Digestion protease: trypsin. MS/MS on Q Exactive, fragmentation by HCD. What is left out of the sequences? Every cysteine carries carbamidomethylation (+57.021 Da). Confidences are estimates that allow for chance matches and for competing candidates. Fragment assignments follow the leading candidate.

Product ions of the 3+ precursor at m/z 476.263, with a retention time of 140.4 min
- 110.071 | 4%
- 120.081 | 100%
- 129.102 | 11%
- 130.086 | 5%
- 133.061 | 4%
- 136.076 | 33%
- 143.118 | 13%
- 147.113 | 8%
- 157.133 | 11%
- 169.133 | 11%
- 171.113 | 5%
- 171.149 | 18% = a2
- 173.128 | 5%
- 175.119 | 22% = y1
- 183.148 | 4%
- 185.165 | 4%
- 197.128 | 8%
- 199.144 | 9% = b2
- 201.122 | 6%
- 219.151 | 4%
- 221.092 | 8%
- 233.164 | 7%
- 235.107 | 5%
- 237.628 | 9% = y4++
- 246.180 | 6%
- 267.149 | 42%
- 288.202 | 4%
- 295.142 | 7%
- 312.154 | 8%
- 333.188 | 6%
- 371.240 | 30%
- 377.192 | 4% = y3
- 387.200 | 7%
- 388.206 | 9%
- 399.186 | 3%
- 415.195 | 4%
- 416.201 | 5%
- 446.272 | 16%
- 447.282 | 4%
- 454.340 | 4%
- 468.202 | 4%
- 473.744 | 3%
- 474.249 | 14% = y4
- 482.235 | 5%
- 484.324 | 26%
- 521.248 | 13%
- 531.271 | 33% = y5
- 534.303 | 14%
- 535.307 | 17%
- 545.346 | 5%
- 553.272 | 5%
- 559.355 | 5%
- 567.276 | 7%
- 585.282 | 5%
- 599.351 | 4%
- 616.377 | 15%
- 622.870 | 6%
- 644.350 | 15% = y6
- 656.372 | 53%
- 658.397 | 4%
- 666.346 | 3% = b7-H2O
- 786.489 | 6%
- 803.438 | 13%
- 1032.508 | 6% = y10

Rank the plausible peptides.
1. VVPVDSSVLGPMAR, near certain

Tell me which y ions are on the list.
y1, y3, y4, y5, y6 and y10.

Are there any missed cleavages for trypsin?
No missed cleavages.